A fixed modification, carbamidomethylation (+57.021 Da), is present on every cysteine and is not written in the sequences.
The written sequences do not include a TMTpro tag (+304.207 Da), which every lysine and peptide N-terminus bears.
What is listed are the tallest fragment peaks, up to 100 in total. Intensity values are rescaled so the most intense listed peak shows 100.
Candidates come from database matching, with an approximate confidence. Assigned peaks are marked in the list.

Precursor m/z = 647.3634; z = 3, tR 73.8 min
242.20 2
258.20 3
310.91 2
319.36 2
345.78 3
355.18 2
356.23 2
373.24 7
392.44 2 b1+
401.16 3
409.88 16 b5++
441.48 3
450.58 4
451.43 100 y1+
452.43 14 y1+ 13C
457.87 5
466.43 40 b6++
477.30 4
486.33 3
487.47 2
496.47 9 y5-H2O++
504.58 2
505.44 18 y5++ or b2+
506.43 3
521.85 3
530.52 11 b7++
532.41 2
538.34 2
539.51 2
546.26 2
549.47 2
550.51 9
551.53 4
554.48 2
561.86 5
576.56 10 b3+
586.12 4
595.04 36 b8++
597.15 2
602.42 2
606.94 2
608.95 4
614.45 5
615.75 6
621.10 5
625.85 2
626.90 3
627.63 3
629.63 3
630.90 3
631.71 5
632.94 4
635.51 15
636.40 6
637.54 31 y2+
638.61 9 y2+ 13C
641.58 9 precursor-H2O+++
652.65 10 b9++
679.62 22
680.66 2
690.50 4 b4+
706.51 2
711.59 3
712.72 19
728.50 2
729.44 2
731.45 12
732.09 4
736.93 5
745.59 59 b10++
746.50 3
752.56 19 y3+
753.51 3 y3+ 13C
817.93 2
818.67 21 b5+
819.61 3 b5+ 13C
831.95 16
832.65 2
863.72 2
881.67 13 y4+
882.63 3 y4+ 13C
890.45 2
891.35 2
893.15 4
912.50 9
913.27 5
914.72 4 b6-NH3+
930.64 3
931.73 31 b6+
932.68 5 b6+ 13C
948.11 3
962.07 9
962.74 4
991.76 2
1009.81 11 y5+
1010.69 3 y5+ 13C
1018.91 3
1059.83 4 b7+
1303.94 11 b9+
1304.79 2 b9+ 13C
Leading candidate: SIANQIQEDWK
Confidence: confident
Mods: only the fixed ones
Elemental formula: C74[13C]14H140N18[15N]4O26
Share of listed intensity explained: 63%
Cleavages seen: 9 of 10
Protein match: Serine-protein kinase ATM (ATM, Q13315)
Residues: 1270-1280
Observed mass: 1939.068 Da
Residues the ladder does not order: I2-A3

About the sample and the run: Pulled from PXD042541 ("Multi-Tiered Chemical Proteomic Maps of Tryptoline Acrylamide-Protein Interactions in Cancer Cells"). The sample was prepared from Homo sapiens. The sample: strain: Ramos; material: cells. Proteolysis: trypsin. Ion dissociation was performed by CID. Fragments were measured at unit resolution, so match them within 0.5 m/z.